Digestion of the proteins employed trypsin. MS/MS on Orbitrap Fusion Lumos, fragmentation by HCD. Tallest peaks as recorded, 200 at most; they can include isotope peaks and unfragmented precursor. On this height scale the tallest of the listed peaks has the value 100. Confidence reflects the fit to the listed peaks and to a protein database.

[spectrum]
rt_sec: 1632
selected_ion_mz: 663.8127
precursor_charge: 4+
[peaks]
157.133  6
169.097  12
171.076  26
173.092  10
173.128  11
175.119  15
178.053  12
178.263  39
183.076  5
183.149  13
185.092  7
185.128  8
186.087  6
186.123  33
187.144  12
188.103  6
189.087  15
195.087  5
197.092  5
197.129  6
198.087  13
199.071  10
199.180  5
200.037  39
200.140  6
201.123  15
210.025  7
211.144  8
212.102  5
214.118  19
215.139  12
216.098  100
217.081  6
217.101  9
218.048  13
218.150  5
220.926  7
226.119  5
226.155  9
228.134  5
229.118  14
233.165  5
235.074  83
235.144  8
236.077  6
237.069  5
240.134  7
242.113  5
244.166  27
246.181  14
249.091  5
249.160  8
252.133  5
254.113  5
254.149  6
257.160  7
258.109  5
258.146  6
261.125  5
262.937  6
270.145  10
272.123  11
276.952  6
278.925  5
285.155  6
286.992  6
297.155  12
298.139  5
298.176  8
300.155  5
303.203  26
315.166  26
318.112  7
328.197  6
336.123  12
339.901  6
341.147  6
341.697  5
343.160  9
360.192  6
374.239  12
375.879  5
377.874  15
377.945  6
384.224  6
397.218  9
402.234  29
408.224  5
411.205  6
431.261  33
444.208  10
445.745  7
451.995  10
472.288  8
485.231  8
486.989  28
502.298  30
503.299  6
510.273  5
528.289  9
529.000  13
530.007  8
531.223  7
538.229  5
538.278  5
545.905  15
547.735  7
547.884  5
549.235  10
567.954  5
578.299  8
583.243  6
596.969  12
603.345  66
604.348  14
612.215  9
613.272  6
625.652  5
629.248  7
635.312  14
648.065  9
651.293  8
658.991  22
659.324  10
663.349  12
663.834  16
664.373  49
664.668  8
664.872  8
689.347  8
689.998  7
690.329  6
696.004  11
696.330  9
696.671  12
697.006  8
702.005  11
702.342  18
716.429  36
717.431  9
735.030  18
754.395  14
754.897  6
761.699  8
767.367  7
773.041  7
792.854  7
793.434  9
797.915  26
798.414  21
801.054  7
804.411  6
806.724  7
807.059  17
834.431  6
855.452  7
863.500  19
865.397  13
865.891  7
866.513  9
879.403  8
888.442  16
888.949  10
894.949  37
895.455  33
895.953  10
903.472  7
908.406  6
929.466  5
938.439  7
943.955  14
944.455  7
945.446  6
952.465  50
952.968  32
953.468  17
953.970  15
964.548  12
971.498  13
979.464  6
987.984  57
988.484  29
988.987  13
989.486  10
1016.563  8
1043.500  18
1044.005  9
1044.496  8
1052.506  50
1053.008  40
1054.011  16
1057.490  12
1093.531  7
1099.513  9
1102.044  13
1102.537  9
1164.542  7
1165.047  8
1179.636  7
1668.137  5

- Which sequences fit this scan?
  SM[Oxidation]TNVEADGHSGRDQSTFLTAGAGVK
How sure: secure, 99%
Alternative assignments: none found

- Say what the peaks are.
  - 246.18: y2
- 303.20: y3
- 374.24: y4
- 431.26: y5
- 502.30: y6
- 603.35: y7
- 716.43: y8
- 863.50: y9
- 964.55: y10
- 1179.64: y12
- 754.40: y15(2+)
- 797.92: y16(2+)
- 894.95: y18(2+)
- 596.97: y18(3+)
- 952.47: y19(2+)
- 635.31: y19(3+)
- 987.98: y20(2+)
- 658.99: y20(3+)
- 1052.51: y21(2+)
- 702.01: y21(3+)
- 1102.04: y22(2+)
- 735.03: y22(3+)
- 773.04: y23(3+)
- 806.72: y24(3+)
- 235.07: b2
- 336.12: b3
- 549.24: b5
- 943.96: y19-NH3(2+)
- 979.46: y20-NH3(2+)
- 1043.50: y21-H2O(2+)
- 1093.53: y22-NH3(2+)
- 171.08: b2-CH4SO
- 272.12: b3-CH4SO
- 318.11: b3-H2O
- 485.23: b5-CH4SO
- 531.22: b5-H2O
- 173.09: int TA
- 186.09: int GAG
- 186.12: int NV-CO
- 187.14: int LT-CO
- 188.10: int TN-CO
- 189.09: int ST
- 195.09: int GH
- 197.13: int LT-H2O
- 198.09: int TN-H2O
- 201.12: int VE-CO
- 214.12: int NV
- 215.14: int LT
- 216.10: int TN
- 228.13: int AGV
- 229.12: int VE
- 249.09: int M[Oxidation]T
- 285.16: int GAGV
- 297.16: int TNV-H2O
- 300.16: int VEA
- 315.17: int TNV
- 343.16: int NVE
- 444.21: int TNVE
- 217.10: int TN isotope
- 236.08: b2 isotope
- 503.30: y6 isotope
- 604.35: y7 isotope
- 659.32: y20(3+) isotope
- 702.34: y21(3+) isotope
- 717.43: y8 isotope
- 754.90: y15(2+) isotope
- 798.41: y16(2+) isotope
- 807.06: y24(3+) isotope
- 895.46: y18(2+) isotope
- 895.95: y18(2+) 2nd isotope
- 944.46: y19-NH3(2+) isotope
- 952.97: y19(2+) isotope
- 953.47: y19(2+) 2nd isotope
- 953.97: y19(2+) 3rd isotope
- 988.48: y20(2+) isotope
- 988.99: y20(2+) 2nd isotope
- 989.49: y20(2+) 3rd isotope
- 1044.01: y21-H2O(2+) isotope
- 1053.01: y21(2+) isotope
- 1102.54: y22(2+) isotope

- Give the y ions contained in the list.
  y2, y3, y4, y5, y6, y7, y8, y9, y10, y12, y15, y16, y18, y19, y20, y21, y22, y23 and y24.

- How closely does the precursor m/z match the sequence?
  The calculated m/z comes out at 663.8134, for an error of -1.1 ppm.

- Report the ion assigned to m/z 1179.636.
  The peak at m/z 1179.636 is assigned to y12, which represents the last 12 residues (QSTFLTAGAGVK), charge 1+.

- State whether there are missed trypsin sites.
  Missed cleavages: 1; C-terminal to R13.